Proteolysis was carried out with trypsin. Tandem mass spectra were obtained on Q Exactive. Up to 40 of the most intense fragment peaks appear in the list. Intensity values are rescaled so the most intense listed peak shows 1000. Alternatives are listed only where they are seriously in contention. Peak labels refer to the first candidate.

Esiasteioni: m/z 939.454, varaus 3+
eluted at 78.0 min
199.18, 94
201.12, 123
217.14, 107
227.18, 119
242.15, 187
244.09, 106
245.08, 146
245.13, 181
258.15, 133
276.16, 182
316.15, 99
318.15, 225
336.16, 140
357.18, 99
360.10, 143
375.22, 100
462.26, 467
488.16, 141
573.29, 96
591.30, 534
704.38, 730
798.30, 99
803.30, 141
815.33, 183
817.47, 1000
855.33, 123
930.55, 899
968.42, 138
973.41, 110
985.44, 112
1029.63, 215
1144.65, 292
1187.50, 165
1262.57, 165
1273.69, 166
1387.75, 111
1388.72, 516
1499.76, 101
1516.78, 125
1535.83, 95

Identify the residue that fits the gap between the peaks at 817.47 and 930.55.
The separation is 113.08, consistent with leucine or isoleucine (L/I) at residue mass 113.08.

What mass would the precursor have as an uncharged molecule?
The calculation (m/z − 1.00728) × 3 returns 2815.340 Da.

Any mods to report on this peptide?
Negative.

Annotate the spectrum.
199.18 int(IL-CO)
201.12 int(LS)
227.18 int(IL)
242.15 int(LQ)
244.09 int(QD)
245.08 int(DE)
258.15 y2-H2O
276.16 y2
316.15 int(LSD)
318.15 b3-H2O
336.16 b3
357.18 int(DLQ)
360.10 int(DED)
375.22 y3
462.26 y4
488.16 int(QDED)
573.29 y5-H2O
591.30 y5
704.38 y6
815.33 b7
817.47 y7
855.33 b8-NH3
930.55 y8
968.42 b9-NH3
985.44 b9
1029.63 y9
1144.65 y10
1187.50 b11
1273.69 y11
1388.72 y12
1499.76 y13-NH3
1516.78 y13

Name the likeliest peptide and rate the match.
TSFFSNMGLSDLQDEDVILIESVEK
ID confidence: 99%
Next best: -

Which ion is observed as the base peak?
The peak at m/z 817.47 is y7: the last 7 residues (LIESVEK), charge 1+.

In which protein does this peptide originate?
Uncharacterized protein (GPY51_24375, A0A6L9JSM4), residues 13 to 37.

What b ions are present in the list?
b3, b7, b9 and b11.

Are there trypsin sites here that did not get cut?
Missed cleavages: none.